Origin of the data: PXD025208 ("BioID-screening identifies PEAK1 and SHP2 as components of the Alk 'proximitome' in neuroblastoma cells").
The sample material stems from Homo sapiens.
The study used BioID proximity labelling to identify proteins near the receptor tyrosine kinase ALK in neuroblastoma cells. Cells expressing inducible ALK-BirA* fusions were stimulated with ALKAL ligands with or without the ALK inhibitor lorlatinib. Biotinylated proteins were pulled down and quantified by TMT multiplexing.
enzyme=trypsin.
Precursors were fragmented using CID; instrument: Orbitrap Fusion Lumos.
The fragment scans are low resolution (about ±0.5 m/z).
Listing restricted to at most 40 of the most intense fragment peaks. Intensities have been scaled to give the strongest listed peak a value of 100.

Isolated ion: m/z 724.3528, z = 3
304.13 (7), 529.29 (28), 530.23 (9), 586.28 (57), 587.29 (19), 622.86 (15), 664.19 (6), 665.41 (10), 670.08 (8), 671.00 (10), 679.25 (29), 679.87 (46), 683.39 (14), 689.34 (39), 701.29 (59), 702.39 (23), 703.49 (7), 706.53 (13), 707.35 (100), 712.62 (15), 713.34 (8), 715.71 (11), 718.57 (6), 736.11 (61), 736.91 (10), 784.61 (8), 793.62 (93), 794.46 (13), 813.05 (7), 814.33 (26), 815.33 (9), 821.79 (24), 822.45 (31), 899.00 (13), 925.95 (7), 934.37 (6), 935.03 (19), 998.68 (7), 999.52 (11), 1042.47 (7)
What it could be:
1. RIPSEEASQMDLLDGPGAER: confident
PTMs: none
Elemental formula: C89H147N27O34S
Theoretical neutral mass: 2170.0324 Da
Precursor error: +1.9 ppm
Protein match: ALK tyrosine kinase receptor (ALK, Q9UM73)
Peak assignments: 304.13: y2, 529.29: y5, 586.28: y6, 701.29: y7, 814.33: y8, 1042.47: y10, 622.86: b11²⁺, 679.25: b12²⁺, 736.11: b13²⁺, 793.62: b14²⁺, 821.79: b15²⁺, 899.00: b17²⁺, 934.37: b18²⁺, 683.39: y7-H2O, 813.05: b15-H2O²⁺, 718.57: prec-H2O³⁺, 530.23: y5 isotope, 702.39: y7 isotope, 815.33: y8 isotope